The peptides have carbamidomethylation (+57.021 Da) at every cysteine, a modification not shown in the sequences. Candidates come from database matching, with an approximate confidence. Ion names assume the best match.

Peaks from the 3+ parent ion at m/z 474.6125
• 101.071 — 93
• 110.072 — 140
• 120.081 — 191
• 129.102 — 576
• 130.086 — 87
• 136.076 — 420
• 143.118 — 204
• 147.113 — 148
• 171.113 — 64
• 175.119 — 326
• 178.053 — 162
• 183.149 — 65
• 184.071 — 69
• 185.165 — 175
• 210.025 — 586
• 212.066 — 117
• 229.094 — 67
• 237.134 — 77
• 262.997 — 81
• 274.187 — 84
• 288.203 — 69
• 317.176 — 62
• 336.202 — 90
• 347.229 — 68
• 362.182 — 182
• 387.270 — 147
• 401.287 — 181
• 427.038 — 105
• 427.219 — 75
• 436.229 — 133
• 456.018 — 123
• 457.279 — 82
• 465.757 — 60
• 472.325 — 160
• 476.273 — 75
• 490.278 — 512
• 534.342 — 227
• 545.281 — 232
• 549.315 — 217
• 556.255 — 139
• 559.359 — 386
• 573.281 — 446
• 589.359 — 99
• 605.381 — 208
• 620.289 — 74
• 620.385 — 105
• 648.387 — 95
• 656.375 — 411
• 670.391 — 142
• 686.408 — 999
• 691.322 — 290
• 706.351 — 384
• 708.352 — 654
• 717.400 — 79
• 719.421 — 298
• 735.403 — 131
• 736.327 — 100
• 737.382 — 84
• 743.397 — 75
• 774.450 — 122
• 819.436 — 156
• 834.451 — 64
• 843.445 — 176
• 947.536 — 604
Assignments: 101.071 is Imm-Q, 110.072 is Imm-H, 143.118 is a2, 171.113 is b2, 175.119 is y1, 288.203 is y2, 401.287 is y3, 436.229 is b4, 472.325 is y4, 549.315 is b5, 559.359 is y5, 620.385 is a6, 648.387 is b6, 670.391 is y6-17, 717.400 is b7-18, 774.450 is y7
Candidate: AVQHIVSQSALIR
Posterior probability: 99%
Mods: none; Precursor mass error: +0.4 ppm; Matched intensity: 20%; Bond coverage: 9 of 12; Species: Acanthamoeba castellanii; Precursor neutral mass: 1420.816 Da; Residues whose order the peaks leave open: A1-V2, Q3-H4, S7-Q8

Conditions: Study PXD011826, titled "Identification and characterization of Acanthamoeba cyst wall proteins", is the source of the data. Taxon: Acanthamoeba castellanii str. Neff. Proteomic identification of cyst wall proteins of Acanthamoeba castellanii from purified mature cyst walls. Biological replicates were digested in solution or in gel with trypsin or chymotrypsin and analysed by LC-MS/MS to identify lectin families. Recorded for this sample: strain: Neff; material: purified mature cyst walls. The enzyme used for digestion was trypsin.